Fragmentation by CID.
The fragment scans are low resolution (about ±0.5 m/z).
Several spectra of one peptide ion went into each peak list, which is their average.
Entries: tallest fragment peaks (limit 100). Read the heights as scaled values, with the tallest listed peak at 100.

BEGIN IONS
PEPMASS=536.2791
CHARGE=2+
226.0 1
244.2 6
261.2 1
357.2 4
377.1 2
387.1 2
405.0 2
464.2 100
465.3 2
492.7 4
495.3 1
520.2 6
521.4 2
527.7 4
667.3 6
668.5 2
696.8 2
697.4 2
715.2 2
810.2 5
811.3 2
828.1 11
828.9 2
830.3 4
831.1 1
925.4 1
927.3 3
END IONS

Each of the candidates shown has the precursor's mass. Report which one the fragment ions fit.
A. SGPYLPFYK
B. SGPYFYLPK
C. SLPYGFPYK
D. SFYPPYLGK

The answer is B, SGPYFYLPK. The b and y ion matches total 7 for A, 12 for B, 2 for C and 3 for D.

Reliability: confident
Peak assignments:
y2+	244.2
y3+	357.2
y4+	520.2
y5+	667.3
y6+	830.3
y7+	927.3
y7++	464.2
y8++	492.7
b6+	715.2
b7+	828.1
b6-H2O+	697.4
b7-H2O+	810.2
b7-H2O+ M+1	811.3
b7+ M+1	828.9